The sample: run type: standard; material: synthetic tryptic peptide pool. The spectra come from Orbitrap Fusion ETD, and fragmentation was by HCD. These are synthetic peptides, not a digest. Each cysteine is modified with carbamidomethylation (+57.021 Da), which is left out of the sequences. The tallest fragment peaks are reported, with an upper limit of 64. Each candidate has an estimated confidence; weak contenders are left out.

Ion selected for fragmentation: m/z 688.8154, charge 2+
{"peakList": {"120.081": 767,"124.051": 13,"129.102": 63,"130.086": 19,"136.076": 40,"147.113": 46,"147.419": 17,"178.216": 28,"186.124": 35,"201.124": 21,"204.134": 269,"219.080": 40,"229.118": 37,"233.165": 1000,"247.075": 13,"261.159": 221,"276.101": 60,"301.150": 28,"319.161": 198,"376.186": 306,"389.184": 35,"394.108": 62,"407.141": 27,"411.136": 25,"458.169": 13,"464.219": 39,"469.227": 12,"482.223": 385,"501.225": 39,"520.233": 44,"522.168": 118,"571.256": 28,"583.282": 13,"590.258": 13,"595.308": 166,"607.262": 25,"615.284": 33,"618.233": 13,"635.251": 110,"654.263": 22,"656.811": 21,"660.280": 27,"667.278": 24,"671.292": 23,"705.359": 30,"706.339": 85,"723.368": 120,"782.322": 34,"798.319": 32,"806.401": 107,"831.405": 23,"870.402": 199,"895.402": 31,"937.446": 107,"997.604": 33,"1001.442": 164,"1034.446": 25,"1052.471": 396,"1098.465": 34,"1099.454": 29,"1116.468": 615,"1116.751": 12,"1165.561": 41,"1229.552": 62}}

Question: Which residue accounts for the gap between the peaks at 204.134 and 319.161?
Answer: Delta = 115.027; match: aspartate (D) (residue mass 115.027).

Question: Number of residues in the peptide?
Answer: 11 residues long.

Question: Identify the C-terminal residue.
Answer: Lysine (K)

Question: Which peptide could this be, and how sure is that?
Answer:
#1 FLDMM(ox)QIYDGK	almost certain, 98%

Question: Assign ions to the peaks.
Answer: 233.17 a2, 120.08 immonium F, 1116.47 y9, 1052.47 y9-CH4SO, 482.22 y4, 376.19 b3, 204.13 y2, 261.16 b2, 870.40 y7, 319.16 y3, 595.31 y5, 1001.44 y8, 723.37 y6, 522.17 int(DMM(ox)Q), 806.40 y7-CH4SO, 937.45 y8-CH4SO, 706.34 y6-NH3, 129.10 y1-H2O, 1229.55 y10, 394.11 int(DMM(ox)), 276.10 int(M(ox)Q), 147.11 y1, 520.23 int(MM(ox)QI), 1165.56 y10-CH4SO, 219.08 int(DM-CO), 136.08 immonium Y, 464.22 y4-H2O, 501.23 y8++, 229.12 int(LD), 186.12 y2-H2O, 389.18 int(M(ox)QI), 1098.47 y9-H2O, 782.32 b6, 615.28 y10++, 895.40 b7, 705.36 y6-H2O, 1099.45 y9-H2O iso1, 301.15 y3-H2O, 407.14 int(MM(ox)Q), 831.41 b7-CH4SO, 654.26 b5, 656.81 prec-CH4SO++, 201.12 int(LD-CO), 130.09 y1-NH3, 247.08 int(DM), 590.26 b5-CH4SO, 583.28 y10-CH4SO++, 469.23 y8-CH4SO++

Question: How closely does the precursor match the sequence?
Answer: Error in ppm: +0.8 (calculated m/z 688.8149).

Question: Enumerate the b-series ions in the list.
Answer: b2, b3, b5, b6 and b7.

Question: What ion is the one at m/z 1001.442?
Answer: m/z 1001.442: y8, the last 8 residues (MMQIYDGK), charge 1+.

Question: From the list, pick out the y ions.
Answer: y1, y2, y3, y4, y5, y6, y7, y8, y9 and y10.